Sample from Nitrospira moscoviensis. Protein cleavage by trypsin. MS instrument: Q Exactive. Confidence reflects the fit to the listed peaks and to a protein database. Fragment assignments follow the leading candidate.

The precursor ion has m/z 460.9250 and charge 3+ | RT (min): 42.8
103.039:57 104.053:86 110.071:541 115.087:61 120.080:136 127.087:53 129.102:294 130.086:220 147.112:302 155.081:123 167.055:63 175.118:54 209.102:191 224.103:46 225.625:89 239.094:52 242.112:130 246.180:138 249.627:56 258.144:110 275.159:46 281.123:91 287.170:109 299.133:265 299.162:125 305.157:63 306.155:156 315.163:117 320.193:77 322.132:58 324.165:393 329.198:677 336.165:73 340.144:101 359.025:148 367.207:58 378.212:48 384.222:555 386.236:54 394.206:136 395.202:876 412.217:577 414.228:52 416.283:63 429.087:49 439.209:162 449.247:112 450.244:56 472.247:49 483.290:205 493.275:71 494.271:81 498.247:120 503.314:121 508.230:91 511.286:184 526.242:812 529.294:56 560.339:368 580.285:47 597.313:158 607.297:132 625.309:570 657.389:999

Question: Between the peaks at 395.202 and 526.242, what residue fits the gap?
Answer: The residue mass of methionine (M) is 131.040, which matches the gap of 131.040.

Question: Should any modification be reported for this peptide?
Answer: No reportable modification.

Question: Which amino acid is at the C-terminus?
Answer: K (lysine).

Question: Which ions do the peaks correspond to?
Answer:
m/z 147.11: y1 +K
m/z 246.18: y2 +V
m/z 416.28: y4 +GL
m/z 503.31: y5 +S
m/z 560.34: y6 +G
m/z 657.39: y7 +P
m/z 329.20: y7++
m/z 324.17: b3 +SVH
m/z 395.20: b4 +A
m/z 526.24: b5 +M
m/z 625.31: b6 +V
m/z 129.10: y1-H2O
m/z 130.09: y1-NH3
m/z 320.19: y7-H2O++
m/z 306.16: b3-H2O
m/z 508.23: b5-H2O
m/z 607.30: b6-H2O
m/z 367.21: a4
m/z 498.25: a5
m/z 597.31: a6
m/z 127.09: internal PG-CO
m/z 155.08: internal PG
m/z 209.10: internal HA
m/z 224.10: internal PGS-H2O
m/z 242.11: internal PGS
m/z 258.14: internal SGL
m/z 299.13: internal PGSG
m/z 315.16: internal GSGL
m/z 340.14: internal HAM
m/z 412.22: internal PGSGL
m/z 439.21: internal VHAM
m/z 511.29: internal PGSGLV
m/z 104.05: immonium M
m/z 110.07: immonium H

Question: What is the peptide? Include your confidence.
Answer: SVHAMVVPGSGLVK
How sure: 0.99
Other possibilities: none close

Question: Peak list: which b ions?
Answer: b3, b4, b5 and b6.